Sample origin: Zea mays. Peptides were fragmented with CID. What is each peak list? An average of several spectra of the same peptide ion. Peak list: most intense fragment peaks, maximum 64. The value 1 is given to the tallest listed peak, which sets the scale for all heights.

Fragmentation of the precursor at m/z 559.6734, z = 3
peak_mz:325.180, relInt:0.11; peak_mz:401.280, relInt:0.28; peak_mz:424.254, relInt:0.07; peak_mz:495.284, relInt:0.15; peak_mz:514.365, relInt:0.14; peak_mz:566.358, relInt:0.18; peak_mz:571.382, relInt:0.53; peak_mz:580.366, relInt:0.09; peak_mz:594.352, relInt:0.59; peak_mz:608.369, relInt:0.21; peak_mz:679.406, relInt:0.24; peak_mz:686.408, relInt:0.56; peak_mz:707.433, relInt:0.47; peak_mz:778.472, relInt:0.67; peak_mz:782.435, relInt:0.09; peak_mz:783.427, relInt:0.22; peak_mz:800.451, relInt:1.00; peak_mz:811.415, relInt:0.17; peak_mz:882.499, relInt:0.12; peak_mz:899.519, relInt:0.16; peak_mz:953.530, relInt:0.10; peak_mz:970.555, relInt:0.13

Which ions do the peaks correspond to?
y3 +ILR at 401.280; y4 +I at 514.365; y5 +G at 571.382; y6 +D at 686.408; y7 +N at 800.451; y8 +V at 899.519; y9 +A at 970.555; b3 +VPQ at 325.180; b4 +V at 424.254; b6 +GL at 594.352; b7 +I at 707.433; b8 +A at 778.472; y7-H2O at 782.435; y7-NH3 at 783.427; y8-NH3 at 882.499; y9-NH3 at 953.530; a6 at 566.358; int(PQVGL) at 495.284; int(PQVGLI) at 608.369

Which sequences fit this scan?
VPQVGLIAVNDGIILR, probability 99%